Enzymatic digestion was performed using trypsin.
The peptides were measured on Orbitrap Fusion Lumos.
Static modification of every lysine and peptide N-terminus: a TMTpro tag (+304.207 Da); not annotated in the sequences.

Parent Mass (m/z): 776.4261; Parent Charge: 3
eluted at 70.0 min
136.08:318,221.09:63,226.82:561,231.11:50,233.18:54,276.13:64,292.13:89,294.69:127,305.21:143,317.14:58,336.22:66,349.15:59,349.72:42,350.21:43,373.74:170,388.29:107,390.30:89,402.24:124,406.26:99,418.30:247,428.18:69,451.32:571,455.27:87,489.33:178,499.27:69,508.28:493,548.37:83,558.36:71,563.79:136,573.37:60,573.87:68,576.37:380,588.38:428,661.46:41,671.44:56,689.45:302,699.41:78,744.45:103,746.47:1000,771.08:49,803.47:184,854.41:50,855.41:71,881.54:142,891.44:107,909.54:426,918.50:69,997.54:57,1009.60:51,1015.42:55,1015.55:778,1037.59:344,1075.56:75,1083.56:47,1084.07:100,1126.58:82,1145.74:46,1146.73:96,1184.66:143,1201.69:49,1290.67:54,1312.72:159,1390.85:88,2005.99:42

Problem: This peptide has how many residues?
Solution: The peptide is 15 residues long.

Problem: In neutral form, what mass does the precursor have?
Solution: 2326.256 Da, obtained as 3 × (m/z − 1.00728).

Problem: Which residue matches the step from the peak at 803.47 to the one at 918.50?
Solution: The peaks are 115.03 apart, matching aspartate (D) with residue mass 115.03.

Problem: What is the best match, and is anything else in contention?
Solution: LASLGYQFQPDSQHK [99%]

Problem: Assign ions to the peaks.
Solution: 451.32 = y1+; 588.38 = y2+; 294.69 = y2++; 803.47 = y4+; 402.24 = y4++; 918.50 = y5+; 1015.55 = y6+; 508.28 = y6++; 1290.67 = y8+; 418.30 = b1+; 489.33 = b2+; 576.37 = b3+; 689.45 = b4+; 746.47 = b5+; 909.54 = b6+; 1037.59 = b7+; 1184.66 = b8+; 1312.72 = b9+; 699.41 = y3-NH3+; 350.21 = y3-NH3++; 997.54 = y6-H2O+; 499.27 = y6-H2O++; 1126.58 = y7-NH3+; 563.79 = y7-NH3++; 558.36 = b3-H2O+; 671.44 = b4-H2O+; 390.30 = a1+; 548.37 = a3+; 661.46 = a4+; 881.54 = a6+; 1009.60 = a7+; 221.09 = int(GY); 276.13 = int(QF); 292.13 = int(YQ); 349.15 = int(GYQ); 428.18 = int(QPDS); 136.08 = Imm-Y; 305.21 = intact tag